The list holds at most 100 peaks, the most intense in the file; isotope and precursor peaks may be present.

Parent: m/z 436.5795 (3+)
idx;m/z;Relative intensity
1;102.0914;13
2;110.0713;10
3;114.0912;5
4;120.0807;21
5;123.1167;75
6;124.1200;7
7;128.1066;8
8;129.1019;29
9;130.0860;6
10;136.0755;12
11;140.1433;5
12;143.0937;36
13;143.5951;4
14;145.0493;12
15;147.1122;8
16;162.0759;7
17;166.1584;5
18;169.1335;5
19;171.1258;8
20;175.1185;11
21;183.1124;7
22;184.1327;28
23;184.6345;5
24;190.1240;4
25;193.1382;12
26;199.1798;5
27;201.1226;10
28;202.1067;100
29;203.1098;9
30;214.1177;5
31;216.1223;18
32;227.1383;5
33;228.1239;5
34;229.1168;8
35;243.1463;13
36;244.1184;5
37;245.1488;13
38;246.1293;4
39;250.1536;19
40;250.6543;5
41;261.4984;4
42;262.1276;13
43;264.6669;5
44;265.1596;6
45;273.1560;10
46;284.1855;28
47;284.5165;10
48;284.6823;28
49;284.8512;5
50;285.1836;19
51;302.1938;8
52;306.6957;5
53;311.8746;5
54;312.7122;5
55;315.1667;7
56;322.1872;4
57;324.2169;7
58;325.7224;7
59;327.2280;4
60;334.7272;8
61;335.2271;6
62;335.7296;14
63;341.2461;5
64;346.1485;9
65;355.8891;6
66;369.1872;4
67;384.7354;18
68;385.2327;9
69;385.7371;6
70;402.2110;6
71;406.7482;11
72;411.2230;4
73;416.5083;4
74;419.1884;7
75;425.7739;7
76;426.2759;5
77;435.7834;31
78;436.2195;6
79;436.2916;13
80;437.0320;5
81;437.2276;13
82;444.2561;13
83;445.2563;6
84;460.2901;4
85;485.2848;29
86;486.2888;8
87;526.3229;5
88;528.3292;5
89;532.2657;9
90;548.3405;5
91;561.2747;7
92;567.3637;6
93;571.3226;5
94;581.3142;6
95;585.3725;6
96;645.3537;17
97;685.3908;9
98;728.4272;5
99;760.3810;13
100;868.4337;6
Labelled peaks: 110.0713 (immonium H); 129.1019 (a1); 175.1185 (y1); 214.1177 (b2); 444.2561 (y4); 445.2563 (y4 isotope); 581.3142 (y5); 868.4337 (y7)
ID: (cam)-VGIITWHPTAR (30%)

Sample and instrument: Sample origin: Mus musculus. Sample conditions: strain: C57BL/6; material: jejunum enterocytes. Enzyme used for proteolysis: trypsin. Acquired with HCD fragmentation.